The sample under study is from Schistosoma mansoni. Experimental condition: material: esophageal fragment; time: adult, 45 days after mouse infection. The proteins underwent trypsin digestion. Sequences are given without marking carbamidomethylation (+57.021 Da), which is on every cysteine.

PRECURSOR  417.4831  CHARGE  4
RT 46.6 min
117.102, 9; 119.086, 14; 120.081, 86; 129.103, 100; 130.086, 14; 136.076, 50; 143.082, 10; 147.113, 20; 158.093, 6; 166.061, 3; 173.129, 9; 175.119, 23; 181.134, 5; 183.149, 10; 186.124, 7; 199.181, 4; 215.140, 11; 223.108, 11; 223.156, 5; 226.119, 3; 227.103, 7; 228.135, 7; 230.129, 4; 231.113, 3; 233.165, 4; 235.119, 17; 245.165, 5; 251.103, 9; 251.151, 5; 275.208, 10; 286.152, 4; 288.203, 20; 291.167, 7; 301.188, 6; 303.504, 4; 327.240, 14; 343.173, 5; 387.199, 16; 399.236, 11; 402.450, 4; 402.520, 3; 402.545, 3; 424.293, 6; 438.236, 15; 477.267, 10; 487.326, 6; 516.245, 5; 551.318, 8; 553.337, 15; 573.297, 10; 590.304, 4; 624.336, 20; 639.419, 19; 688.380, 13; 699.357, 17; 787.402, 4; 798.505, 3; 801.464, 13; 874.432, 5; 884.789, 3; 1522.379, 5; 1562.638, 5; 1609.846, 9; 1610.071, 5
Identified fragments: 147.113 [y1+], 291.167 [y3+], 438.236 [y4+], 551.318 [y5+], 688.380 [y6+], 230.129 [y6+++], 801.464 [y7+], 228.135 [b2+], 129.103 [y1-H2O+], 130.086 [y1-NH3+], 120.081 [F immonium]
Candidate: VQFKEPHIHLFGSK (99%)
Mods: none | Monoisotopic mass: 1665.8991 Da | Precursor mass error: +2.5 ppm | Share of listed intensity explained: 37% | Cleavages seen: 7 of 13 | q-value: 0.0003 | Protein: Glucose-6-phosphate 1-dehydrogenase (A0A5K4F9P4) | Location: 369-382 | Measured neutral mass: 1665.903 Da | Residues whose order the peaks leave open: V1-Q2, F3-H7, G12-S13